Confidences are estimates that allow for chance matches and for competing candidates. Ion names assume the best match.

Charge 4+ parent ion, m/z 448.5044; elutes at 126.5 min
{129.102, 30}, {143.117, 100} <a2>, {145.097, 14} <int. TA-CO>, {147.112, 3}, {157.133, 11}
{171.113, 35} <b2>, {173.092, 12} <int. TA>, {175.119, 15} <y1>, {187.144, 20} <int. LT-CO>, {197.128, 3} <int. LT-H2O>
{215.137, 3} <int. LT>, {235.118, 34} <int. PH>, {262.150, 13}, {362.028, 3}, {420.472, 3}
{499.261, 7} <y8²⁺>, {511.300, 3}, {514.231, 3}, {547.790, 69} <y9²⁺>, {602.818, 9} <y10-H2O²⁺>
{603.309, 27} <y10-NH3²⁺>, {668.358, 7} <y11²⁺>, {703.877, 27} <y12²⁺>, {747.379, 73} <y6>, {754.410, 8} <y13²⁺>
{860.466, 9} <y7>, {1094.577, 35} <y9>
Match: AVLTAIQPHLPESMKR [secure]
Mods: none | Chemical formula: C79H135N23O22S | Theoretical neutral mass: 1789.9873 Da | Mass error: +0.7 ppm | Matched intensity: 88% | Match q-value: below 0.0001 | Source protein: Inositol-1-monophosphatase (suhB, Q88PL2) | Location: 257-272 | Neutral mass: 1789.988 Da | Order not fixed by the main ion series: A1-V2, I6-Q7, P11-K15

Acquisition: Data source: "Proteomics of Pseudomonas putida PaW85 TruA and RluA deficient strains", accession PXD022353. Derived from Pseudomonas putida KT2440. The sample: strain: PaW85 (KT2440 isogenic); material: whole cells; genotype: wild type; medium: M9 glucose + casamino acids; time: mid-log phase. Cleavage enzyme: trypsin. The spectra were recorded on LTQ Orbitrap XL.